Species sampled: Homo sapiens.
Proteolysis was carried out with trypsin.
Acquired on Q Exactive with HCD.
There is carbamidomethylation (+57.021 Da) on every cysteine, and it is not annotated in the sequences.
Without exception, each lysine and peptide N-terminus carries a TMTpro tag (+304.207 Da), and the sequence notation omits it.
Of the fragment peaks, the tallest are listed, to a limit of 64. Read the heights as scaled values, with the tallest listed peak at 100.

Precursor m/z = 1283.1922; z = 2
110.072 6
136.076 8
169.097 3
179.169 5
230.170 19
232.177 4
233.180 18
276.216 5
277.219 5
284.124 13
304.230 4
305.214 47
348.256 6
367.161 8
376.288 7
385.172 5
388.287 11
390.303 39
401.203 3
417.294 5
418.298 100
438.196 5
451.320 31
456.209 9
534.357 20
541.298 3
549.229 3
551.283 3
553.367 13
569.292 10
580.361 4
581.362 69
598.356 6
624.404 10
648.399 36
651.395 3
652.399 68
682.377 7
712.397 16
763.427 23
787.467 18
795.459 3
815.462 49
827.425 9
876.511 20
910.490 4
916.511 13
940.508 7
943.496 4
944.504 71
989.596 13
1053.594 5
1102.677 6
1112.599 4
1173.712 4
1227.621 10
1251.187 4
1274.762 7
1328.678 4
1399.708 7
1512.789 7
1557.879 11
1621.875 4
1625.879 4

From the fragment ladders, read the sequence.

Precursor (2+) at m/z 1283.1922: neutral mass 2564.370 Da.

The y ladder begins at 19.018 (water plus a proton) and is read from the C-terminus:
y1 451.320: +432.302 = K(+304.21)
y2 598.356: +147.036 = M(+15.99)
y3 712.397: +114.041 = N
y4 827.425: +115.028 = D
y5 940.508: +113.083 = L/I
y6 1053.594: +113.086 = L/I
y ion 1621.875: +568.281 = a gap, not read here
From the last y ion to the whole peptide (MH+): 943.50 = a gap, not read here

b series, N-terminal residue first, counted from a proton (1.007):
b1 418.298: +417.291 = L/I with the terminal +304.21
b2 581.362: +163.064 = Y
b3 652.399: +71.037 = A
b4 815.462: +163.063 = Y
b5 944.504: +129.042 = E
b7 1112.599: +168.095 = a gap consistent with A + P
b8 1227.621: +115.022 = D
b9 1328.678: +101.057 = T
b10 1399.708: +71.030 = A
b11 1512.789: +113.081 = L/I
b12 1625.879: +113.090 = L/I

Result: LYAYE(168.095 Da)DTALLLDNM[Oxidation]K, incomplete where a mass is shown. Read L as L or I.

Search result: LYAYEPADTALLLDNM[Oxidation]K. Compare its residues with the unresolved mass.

168.095 = PA (calculated 168.090)
Its calculated mass is 2564.369 Da, and the precursor gives 2564.370.

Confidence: almost certain, 99%
Fragment matches: b1 at 418.298, b5 at 944.504, b2 at 581.362, b3 at 652.399, b4 at 815.462, tag ion at 305.214, a1 at 390.303, y3-CH4SO at 648.399, y1 at 451.320, y4-CH4SO at 763.427, y2-CH4SO at 534.357, y5-CH4SO at 876.511, a4 at 787.467, y3 at 712.397, y6-CH4SO at 989.596, int PAD at 284.124, a2 at 553.367, a5 at 916.511, y12-CH4SO at 1557.879, b8 at 1227.621, a3 at 624.404, int PADTAL at 569.292, int PADTA at 456.209, y4 at 827.425, immonium Y at 136.076, b11 at 1512.789, b10 at 1399.708, y5 at 940.508, y9-CH4SO at 1274.762, y7-CH4SO at 1102.677, y2 at 598.356, int PADT at 385.172, y6 at 1053.594, b7 at 1112.599, y12 at 1621.875, y8-CH4SO at 1173.712, b12 at 1625.879, precursor-CH4SO^2+ at 1251.187, b9 at 1328.678, int PA at 169.097, int DTAL at 401.203